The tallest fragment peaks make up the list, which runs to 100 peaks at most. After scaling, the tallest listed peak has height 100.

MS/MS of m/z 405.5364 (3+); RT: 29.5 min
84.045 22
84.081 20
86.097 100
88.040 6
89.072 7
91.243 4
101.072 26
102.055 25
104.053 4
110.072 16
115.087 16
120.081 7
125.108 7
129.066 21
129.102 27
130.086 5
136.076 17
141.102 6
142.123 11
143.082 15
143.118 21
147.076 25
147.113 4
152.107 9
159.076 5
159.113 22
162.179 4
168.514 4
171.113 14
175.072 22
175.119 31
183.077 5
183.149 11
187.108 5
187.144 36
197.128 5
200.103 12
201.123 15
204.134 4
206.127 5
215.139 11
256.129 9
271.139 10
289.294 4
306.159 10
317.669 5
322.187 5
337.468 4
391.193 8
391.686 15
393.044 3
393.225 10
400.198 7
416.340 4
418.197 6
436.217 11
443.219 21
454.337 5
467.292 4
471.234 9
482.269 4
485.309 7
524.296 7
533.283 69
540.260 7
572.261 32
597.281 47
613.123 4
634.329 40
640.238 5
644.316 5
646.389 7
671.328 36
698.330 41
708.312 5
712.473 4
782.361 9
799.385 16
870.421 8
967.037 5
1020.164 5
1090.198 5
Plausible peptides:
1. SSVAAQVEHMR [99%]
Molecular formula: C49H83N17O17S | Monoisotopic mass: 1213.5874 Da | Mass error: +0.0 ppm | Intensity explained: 32% | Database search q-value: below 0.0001
Identified fragments: y1+ +R at 175.12, y2+ +M at 306.16, y3+ +H at 443.22, y4+ +E at 572.26, y5+ +V at 671.33, y6+ +Q at 799.39, y6++ at 400.20, y7+ +A at 870.42, y8++ +A at 471.23, b2+ +SS at 175.07, y6-NH3+ at 782.36, y6-H2O++ at 391.19, y6-NH3++ at 391.69, b3-H2O+ at 256.13, a2+ at 147.08, AAQ internal at 271.14, imm(E-H2O) at 84.05, imm(Q) at 101.07, imm(E) at 102.06, imm(M) at 104.05, imm(H) at 110.07

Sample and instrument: Source organism: Dicentrarchus labrax. Sample details: material: liver; time: 85 days of feeding. Proteolysis: trypsin. The instrument used was Q Exactive.